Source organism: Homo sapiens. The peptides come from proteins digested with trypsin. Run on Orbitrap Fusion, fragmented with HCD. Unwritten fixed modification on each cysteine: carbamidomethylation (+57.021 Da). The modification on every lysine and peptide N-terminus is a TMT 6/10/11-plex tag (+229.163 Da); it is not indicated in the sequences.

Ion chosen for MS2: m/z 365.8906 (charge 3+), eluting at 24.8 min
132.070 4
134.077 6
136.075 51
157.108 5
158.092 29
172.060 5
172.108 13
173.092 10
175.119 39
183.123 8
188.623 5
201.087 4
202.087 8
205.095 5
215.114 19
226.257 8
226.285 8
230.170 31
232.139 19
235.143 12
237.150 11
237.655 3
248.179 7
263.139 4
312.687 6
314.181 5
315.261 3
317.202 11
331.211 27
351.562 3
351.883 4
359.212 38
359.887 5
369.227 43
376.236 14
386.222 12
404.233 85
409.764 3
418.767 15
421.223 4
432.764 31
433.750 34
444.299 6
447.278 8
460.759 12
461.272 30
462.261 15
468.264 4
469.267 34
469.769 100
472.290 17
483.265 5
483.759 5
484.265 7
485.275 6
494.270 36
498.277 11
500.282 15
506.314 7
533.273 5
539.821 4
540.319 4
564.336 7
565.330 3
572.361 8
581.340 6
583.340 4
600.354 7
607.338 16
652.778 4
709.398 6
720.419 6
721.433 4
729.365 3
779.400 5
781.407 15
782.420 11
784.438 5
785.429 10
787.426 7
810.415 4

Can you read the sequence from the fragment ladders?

A precursor at m/z 365.8906 with charge 3+ means a neutral mass of 1094.650 Da.

Series: y; read from: C-terminus; start: water plus a proton (19.018):
y1 175.119: +156.101 = R
y2 232.139: +57.020 = G
y3 331.211: +99.072 = V
y4 468.264: +137.053 = H
MH+ exceeds the last y ion by 627.39, corresponding to a gap, not read here

With a proton (1.007) as the starting point, the b ladder from the N-terminus reads:
b1 359.212: +358.205 = E with the terminal +229.16
b2 472.290: +113.078 = L/I

Between the cleavages of b 472.290 and y 468.264, by the precursor mass: 156.11 = R

Answer: the peptide is EIRHVGR, with calculated mass 1094.651 Da. These steps cannot tell L from I.

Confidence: 99%
Fragment assignments: 157.108 is y1-H2O+, 158.092 is y1-NH3+, 175.119 is y1+, 215.114 is y2-NH3+, 230.170 is whole tag, 232.139 is y2+, 312.687 is y5++, 314.181 is y3-NH3+, 331.211 is y3+, 359.212 is b1+, 359.887 is precursor-H2O+++, 369.227 is y6++, 432.764 is b5++, 444.299 is a2+, 461.272 is b6++, 468.264 is y4+, 472.290 is b2+, 506.314 is int(IRHV), 607.338 is y5-NH3+, 720.419 is y6-NH3+